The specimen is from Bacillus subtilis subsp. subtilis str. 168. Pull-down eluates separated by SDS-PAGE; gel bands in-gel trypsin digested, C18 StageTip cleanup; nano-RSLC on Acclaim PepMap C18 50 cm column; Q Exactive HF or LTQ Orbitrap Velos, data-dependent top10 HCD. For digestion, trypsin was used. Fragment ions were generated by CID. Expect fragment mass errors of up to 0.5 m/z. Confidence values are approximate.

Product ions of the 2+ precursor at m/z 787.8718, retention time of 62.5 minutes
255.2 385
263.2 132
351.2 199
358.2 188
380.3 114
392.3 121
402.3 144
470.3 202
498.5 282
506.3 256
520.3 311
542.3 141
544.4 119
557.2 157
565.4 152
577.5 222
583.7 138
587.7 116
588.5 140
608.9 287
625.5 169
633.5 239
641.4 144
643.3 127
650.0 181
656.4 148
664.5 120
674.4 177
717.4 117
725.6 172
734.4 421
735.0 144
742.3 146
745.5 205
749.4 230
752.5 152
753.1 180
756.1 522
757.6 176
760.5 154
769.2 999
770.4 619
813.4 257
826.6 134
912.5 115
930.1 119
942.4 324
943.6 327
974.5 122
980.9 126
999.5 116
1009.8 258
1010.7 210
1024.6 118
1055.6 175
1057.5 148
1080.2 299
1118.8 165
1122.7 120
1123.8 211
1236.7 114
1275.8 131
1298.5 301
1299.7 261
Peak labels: y4 (402.3), y5 (565.4), y7 (813.4), y8 (942.4), y9 (1055.6), y11 (1298.5), y11^2 (650.0), b3 (392.3), b4 (520.3), b5 (633.5), b6-NH3 (745.5), y11+i (1299.7)
Interpretation: YIDQLETM[+15.9949]YTGPK
Confidence: very strong
Mods: oxidation on M8; Intensity explained: 20%; Bonds covered: 7 of 12; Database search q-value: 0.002; Organism: Bacillus subtilis; Precursor neutral mass: 1573.729 Da; Residues the ladder does not order: Y1-I2, T7-M8, T10-K13